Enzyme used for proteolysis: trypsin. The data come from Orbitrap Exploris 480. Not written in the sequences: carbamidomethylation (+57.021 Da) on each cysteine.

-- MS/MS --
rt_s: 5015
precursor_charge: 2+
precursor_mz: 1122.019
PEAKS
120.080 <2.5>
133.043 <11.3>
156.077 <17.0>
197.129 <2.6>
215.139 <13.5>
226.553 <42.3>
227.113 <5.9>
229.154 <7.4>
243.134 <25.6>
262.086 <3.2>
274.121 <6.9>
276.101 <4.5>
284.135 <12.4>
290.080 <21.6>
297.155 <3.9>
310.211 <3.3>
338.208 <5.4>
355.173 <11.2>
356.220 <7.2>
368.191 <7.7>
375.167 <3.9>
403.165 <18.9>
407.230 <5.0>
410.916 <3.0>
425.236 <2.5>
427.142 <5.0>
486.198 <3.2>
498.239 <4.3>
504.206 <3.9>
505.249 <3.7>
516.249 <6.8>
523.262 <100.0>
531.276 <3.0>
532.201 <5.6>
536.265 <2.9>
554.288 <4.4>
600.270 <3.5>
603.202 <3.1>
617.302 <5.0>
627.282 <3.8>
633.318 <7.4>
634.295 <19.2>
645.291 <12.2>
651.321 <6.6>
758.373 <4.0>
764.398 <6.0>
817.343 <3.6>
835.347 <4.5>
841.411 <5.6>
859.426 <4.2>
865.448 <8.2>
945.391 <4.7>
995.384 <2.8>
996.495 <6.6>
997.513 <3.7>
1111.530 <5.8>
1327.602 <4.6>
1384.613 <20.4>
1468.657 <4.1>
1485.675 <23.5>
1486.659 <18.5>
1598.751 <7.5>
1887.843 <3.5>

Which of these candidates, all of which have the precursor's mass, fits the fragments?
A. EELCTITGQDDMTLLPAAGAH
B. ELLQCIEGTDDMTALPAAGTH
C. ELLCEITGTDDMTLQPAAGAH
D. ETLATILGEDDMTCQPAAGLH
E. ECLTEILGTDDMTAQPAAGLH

Answer: C
The counts of b and y ions that match are 6 for A, 6 for B, 21 for C, 1 for D and 11 for E.

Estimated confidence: very strong, 99%
Marked peaks: 133.043 is imm(C(cam)), 156.077 is y(1), 215.139 is a(2), 227.113 is y(2), 243.134 is b(2), 262.086 is int CE-28, 274.121 is int LC, 284.135 is y(3), 290.080 is int CE, 297.155 is int QPA, 338.208 is b(3)-18, 355.173 is y(4), 356.220 is b(3), 368.191 is int QPAA, 403.165 is int LCE, 498.239 is b(4)-18, 516.249 is b(4), 523.262 is y(6), 627.282 is b(5)-18, 634.295 is y(7)-17, 645.291 is b(5), 651.321 is y(7), 758.373 is b(6), 764.398 is y(8), 841.411 is b(7)-18, 859.426 is b(7), 865.448 is y(9), 996.495 is y(10), 1111.530 is y(11), 1327.602 is y(13), 1384.613 is y(14), 1468.657 is y(15)-17, 1485.675 is y(15), 1598.751 is y(16), 1887.843 is y(18)